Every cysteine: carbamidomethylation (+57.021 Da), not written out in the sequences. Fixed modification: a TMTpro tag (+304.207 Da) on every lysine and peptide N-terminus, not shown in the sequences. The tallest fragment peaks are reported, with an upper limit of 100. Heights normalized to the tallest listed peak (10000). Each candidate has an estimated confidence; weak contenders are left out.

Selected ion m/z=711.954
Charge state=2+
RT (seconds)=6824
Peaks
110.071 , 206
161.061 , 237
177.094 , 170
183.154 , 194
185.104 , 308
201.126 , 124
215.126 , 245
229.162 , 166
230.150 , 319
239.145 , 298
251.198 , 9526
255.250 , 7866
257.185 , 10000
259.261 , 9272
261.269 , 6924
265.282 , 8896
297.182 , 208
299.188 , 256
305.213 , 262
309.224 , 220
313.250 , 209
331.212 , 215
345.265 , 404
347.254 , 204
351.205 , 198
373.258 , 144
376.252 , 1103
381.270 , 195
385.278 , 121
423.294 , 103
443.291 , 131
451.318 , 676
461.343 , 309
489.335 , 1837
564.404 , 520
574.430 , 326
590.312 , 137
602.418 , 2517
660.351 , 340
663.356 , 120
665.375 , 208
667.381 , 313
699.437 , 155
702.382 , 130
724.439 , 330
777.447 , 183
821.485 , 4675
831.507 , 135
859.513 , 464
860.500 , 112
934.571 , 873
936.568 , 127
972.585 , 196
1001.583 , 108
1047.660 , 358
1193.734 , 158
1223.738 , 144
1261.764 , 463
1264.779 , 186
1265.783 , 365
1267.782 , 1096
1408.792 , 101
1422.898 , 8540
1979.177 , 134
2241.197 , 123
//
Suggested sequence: AIIPCIK
How sure: 0.50
Could also be: AILPCIK - 0.50
These differ only by I and L, which have the same mass.
Measured neutral mass: 1421.893 Da
Fragment matches (top candidate): tag ion at 305.213, b1 at 376.252, y1 at 451.318, a2 at 461.343, b2 at 489.335, y2 at 564.404, a3 at 574.430, b3 at 602.418, y3 at 724.439, y4 at 821.485, a5 at 831.507, b5 at 859.513, y5 at 934.571, b6 at 972.585, y6 at 1047.660, p at 1422.898

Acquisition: Species: Cricetulus griseus. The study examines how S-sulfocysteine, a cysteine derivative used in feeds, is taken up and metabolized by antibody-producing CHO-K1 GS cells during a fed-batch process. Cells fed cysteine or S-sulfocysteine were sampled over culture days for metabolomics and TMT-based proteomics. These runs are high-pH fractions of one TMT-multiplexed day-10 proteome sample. Experimental condition: run type: fraction series; strain: CHO-K1 GS; material: cells; extract: tryptic peptides, high pH reversed-phase fraction; fraction: fraction 4. The enzyme used for digestion was trypsin. MS/MS acquired on timsTOF Pro.